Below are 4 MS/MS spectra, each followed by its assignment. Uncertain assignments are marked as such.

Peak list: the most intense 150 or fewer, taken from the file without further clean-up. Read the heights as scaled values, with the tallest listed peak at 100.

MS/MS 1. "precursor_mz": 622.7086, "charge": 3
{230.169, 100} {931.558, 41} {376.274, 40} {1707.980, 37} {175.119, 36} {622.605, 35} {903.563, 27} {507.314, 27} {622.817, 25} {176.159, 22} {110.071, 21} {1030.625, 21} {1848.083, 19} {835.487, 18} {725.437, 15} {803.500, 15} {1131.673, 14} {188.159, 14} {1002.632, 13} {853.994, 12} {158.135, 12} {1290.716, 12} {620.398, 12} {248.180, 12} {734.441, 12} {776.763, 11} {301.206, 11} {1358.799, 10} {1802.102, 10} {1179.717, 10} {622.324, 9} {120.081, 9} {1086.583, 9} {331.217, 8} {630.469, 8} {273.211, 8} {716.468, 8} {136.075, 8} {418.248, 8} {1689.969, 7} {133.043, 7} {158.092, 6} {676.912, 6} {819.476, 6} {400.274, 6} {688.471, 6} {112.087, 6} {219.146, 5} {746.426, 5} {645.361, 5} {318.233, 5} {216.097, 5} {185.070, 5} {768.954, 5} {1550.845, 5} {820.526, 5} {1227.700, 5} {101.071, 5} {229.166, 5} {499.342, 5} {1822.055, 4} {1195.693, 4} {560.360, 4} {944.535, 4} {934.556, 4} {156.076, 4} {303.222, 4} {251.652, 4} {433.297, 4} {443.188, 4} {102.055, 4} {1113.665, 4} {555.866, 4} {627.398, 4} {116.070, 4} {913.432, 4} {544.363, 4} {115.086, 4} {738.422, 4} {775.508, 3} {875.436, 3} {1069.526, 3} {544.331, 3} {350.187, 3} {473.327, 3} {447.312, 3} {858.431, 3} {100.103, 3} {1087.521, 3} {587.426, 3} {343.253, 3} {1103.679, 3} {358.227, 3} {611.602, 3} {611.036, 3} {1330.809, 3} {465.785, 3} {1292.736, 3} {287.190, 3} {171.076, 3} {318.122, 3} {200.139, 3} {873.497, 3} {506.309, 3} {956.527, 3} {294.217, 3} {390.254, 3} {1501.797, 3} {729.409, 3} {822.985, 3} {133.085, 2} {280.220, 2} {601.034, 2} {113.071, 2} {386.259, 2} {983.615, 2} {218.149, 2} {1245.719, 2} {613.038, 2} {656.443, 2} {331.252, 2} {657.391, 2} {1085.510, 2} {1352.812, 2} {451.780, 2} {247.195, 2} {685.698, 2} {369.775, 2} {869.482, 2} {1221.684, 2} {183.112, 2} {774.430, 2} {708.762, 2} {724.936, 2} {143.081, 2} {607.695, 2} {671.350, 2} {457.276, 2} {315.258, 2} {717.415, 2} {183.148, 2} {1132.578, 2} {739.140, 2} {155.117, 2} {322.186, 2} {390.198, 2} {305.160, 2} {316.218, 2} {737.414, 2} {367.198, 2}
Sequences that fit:
1. [TMT6plex]-K[TMT6plex]ESQVTNLMK[TMT6plex] as its M+1 isotope (99%)
Elemental formula: C73[13C]12H148N17[15N]3O23S; Matched intensity: 38%; Neutral mass: 1865.104 Da (M+1 peak); Order taken from the database: none
Identified fragments:
101.071 imm(Q)
102.055 imm(E)
230.169 cleaved tag
294.217 b1^2
376.274 y1
418.248 y5^2
457.276 b4-H2O^2
507.314 y2
587.426 b1
620.398 y3
688.471 a2
716.468 b2
717.415 y4-NH3
734.441 y4
775.508 a3
803.500 b3
835.487 y5
903.563 a4
931.558 b4
934.556 y6
1002.632 a5
1030.625 b5
1103.679 a6
1113.665 b6-H2O
1131.673 b6
1227.700 b7-H2O
1245.719 b7
1330.809 a8
1358.799 b8

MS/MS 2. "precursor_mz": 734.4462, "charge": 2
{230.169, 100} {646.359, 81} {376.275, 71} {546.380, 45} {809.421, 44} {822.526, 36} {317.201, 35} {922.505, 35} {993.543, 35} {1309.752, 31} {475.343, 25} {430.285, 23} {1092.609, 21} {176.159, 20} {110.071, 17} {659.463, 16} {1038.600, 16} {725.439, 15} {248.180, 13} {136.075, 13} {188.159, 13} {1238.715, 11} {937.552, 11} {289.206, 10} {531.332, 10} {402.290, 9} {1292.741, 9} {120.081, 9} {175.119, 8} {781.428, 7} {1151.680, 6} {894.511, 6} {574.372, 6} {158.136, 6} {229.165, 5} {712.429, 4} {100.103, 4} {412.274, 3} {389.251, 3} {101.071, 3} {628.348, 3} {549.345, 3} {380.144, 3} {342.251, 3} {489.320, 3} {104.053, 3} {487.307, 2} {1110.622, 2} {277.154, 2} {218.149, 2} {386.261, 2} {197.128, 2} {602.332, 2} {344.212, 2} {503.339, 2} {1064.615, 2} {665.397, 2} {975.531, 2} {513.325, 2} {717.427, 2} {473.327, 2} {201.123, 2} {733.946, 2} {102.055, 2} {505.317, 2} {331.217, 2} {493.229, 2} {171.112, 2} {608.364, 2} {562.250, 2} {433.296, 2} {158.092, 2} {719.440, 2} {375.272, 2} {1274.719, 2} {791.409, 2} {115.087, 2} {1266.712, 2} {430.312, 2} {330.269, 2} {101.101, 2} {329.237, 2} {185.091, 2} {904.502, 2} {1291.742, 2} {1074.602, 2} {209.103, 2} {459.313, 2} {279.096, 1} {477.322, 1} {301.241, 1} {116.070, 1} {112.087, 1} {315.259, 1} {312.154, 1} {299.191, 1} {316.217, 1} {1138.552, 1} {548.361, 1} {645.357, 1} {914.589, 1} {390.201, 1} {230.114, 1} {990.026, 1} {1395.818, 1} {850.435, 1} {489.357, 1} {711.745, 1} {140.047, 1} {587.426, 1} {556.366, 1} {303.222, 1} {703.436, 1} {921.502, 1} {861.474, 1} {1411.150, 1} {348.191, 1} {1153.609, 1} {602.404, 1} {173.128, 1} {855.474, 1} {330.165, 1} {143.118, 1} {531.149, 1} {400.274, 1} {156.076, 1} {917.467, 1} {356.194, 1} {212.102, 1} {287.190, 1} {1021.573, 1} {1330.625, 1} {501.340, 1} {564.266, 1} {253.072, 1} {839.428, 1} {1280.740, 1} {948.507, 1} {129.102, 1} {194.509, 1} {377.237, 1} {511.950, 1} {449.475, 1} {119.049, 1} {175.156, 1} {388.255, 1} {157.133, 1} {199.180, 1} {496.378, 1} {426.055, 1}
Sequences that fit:
1. [TMT6plex]-SLTDYIAVK[TMT6plex] (99%)
Elemental formula: C62[13C]8H116N12[15N]2O19; Error: +1.9 ppm; Matched intensity: 70%; Neutral mass: 1466.878 Da; Cleavage: one end was not made by the enzyme; Order taken from the database: none
Identified fragments:
136.075 imm(Y)
143.118 internal AV-CO
171.112 internal AV
230.169 cleaved tag
277.154 internal YI
279.096 internal DY
289.206 a1
312.154 internal LTD-H2O
317.201 b1
330.165 internal LTD
348.191 internal YIA
376.275 y1
380.144 internal TDY
402.290 a2
412.274 b2-H2O
430.285 b2
475.343 y2
493.229 internal LTDY
503.339 a3
513.325 b3-H2O
531.332 b3
546.380 y3
628.348 b4-H2O
646.359 b4
659.463 y4
725.439 precursor-H2O^2
781.428 a5
791.409 b5-H2O
809.421 b5
822.526 y5
894.511 a6
904.502 b6-H2O
922.505 b6
937.552 y6
975.531 b7-H2O
993.543 b7
1021.573 y7-NH3
1038.600 y7
1064.615 a8
1074.602 b8-H2O
1092.609 b8
1151.680 y8

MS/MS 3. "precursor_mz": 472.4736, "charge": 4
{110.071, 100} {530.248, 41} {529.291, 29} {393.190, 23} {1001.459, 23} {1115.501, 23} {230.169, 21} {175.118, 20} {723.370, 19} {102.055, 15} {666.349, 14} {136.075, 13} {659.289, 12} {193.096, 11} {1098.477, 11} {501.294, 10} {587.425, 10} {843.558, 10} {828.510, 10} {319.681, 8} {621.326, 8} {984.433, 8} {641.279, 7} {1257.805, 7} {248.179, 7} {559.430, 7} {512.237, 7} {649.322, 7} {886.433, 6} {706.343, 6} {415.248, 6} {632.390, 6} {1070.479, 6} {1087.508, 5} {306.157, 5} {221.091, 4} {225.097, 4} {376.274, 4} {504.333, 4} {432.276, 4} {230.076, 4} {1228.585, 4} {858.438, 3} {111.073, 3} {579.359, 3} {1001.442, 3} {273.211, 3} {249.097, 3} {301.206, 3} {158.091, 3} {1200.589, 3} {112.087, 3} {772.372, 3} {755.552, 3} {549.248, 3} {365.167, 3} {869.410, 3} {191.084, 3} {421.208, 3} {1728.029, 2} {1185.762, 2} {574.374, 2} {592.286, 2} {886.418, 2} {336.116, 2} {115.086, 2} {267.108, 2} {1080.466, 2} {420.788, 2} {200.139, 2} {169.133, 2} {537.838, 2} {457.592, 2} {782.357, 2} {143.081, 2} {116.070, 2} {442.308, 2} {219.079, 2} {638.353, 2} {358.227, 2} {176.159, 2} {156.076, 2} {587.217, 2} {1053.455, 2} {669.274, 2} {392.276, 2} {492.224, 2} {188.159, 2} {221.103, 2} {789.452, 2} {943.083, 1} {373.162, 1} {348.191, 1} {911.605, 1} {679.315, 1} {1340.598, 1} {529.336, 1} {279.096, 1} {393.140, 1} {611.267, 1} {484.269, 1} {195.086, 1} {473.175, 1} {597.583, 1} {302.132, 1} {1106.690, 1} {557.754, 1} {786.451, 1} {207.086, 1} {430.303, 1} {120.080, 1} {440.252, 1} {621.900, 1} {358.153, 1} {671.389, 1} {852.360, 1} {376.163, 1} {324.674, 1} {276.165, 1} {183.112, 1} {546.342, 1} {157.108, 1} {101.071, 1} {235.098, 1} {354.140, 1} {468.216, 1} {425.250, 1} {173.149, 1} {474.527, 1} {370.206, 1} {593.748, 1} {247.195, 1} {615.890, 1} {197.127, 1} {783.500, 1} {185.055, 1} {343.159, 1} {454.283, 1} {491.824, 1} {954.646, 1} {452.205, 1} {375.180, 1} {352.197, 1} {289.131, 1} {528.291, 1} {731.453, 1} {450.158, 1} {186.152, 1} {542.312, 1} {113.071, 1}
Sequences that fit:
1. [TMT6plex]-AGGNHGYDNLEHSMR (75%)
Neutral mass: 1885.865 Da
Identified fragments:
102.055 imm(E)
110.071 imm(H)
111.073 imm(H) M+1
112.087 imm(R-NH3)
136.075 imm(Y)
157.108 y1-H2O
158.091 y1-NH3
175.118 y1
191.084 internal SM-CO
193.096 internal GY-CO
195.086 internal HG
207.086 internal HS-H2O
219.079 internal SM
221.091 internal GY
225.097 internal HS
230.076 internal DN
230.169 cleaved tag
249.097 internal EH-H2O
267.108 internal EH
273.211 a1
279.096 internal YD
289.131 y2-NH3
301.206 b1
306.157 y2
324.674 b5-H2O^2
336.116 internal GYD
343.159 internal DNL
354.140 internal EHS
358.227 b2
375.180 y3-H2O
376.163 y3-NH3
393.140 internal YDN
393.190 y3
415.248 b3
450.158 internal GYDN
468.216 precursor-NH3^4
473.175 internal HGYD
492.224 b8-H2O^2
501.294 a4
512.237 y4-H2O
529.291 b4
530.248 y4
549.248 b9-H2O^2
611.267 y10^2
638.353 a5
641.279 y5-H2O
649.322 b5-NH3
659.289 y5
666.349 b5
679.315 b11^2
706.343 b6-NH3
723.370 b6
772.372 y6
782.357 b13-H2O^2
858.438 a7
869.410 b7-NH3
886.418 y7
886.433 b7
984.433 b8-NH3
1001.442 y8
1001.459 b8
1087.508 a9
1098.477 b9-NH3
1115.501 b9
1200.589 a10
1228.585 b10
1340.598 b11-NH3

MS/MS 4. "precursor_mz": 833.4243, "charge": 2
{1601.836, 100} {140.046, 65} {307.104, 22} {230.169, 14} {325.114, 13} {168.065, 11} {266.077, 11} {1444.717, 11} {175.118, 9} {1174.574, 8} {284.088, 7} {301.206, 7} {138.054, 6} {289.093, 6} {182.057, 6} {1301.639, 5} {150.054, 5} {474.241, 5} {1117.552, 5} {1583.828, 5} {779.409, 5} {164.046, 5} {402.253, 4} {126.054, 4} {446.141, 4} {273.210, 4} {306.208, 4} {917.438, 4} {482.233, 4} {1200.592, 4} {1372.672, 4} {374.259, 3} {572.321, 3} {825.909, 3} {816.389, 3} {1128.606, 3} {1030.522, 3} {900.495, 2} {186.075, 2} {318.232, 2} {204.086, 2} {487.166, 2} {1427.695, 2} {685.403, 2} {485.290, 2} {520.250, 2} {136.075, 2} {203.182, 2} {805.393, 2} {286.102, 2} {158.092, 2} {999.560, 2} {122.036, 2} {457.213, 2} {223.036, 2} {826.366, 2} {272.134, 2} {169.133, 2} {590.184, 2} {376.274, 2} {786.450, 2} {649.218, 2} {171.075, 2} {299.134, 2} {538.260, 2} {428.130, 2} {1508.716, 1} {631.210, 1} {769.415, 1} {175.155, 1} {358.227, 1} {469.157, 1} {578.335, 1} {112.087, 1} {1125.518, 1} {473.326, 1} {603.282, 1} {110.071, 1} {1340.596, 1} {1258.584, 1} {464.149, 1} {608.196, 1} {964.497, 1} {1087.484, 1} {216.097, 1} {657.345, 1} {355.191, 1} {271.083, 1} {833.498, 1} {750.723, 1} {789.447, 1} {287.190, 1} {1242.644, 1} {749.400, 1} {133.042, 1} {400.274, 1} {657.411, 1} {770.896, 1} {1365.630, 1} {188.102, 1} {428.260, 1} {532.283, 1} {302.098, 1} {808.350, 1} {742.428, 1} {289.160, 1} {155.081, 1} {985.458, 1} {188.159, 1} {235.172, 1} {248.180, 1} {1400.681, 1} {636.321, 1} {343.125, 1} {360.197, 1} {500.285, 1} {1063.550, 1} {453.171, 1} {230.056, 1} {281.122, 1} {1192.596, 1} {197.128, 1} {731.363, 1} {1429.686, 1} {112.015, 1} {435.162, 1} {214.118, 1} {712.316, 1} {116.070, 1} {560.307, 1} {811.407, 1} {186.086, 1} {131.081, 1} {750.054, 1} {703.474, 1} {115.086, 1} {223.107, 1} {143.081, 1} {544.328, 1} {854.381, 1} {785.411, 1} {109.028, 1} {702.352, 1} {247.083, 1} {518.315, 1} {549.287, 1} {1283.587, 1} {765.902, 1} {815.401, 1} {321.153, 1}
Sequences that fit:
1. [TMT6plex]-ATM[Oxidation]SITNVENANR (90%)
Elemental formula: C64[13C]4H117N20[15N]O25S; Error: -0.9 ppm; Matched intensity: 20%; Neutral mass: 1664.834 Da; Cleavage: one end was not made by the enzyme; Order taken from the database: none
Identified fragments:
112.087 imm(R-NH3)
158.092 y1-NH3
175.118 y1
230.169 cleaved tag
272.134 y2-NH3
273.210 a1
289.160 y2
301.206 b1
360.197 y3
374.259 a2
402.253 b2
457.213 y4-NH3
474.241 y4
485.290 b3-CH4SO
549.287 b3
572.321 b4-CH4SO
603.282 y5
636.321 b4
685.403 b5-CH4SO
702.352 y6
749.400 b5
786.450 b6-CH4SO
816.389 y7
900.495 b7-CH4SO
917.438 y8
964.497 b7
999.560 b8-CH4SO
1030.522 y9
1063.550 b8
1117.552 y10
1128.606 b9-CH4SO
1192.596 b9
1200.592 y11-CH4SO
1242.644 b10-CH4SO
1301.639 y12-CH4SO
1365.630 y12

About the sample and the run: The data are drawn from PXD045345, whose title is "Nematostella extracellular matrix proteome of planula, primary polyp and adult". The sample derives from Nematostella vectensis. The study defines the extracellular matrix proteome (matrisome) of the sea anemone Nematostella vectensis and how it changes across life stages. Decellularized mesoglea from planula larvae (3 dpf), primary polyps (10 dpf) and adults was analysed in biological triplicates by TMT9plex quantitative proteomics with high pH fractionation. The peptides come from proteins digested with trypsin. The mass spectrometer was Q Exactive.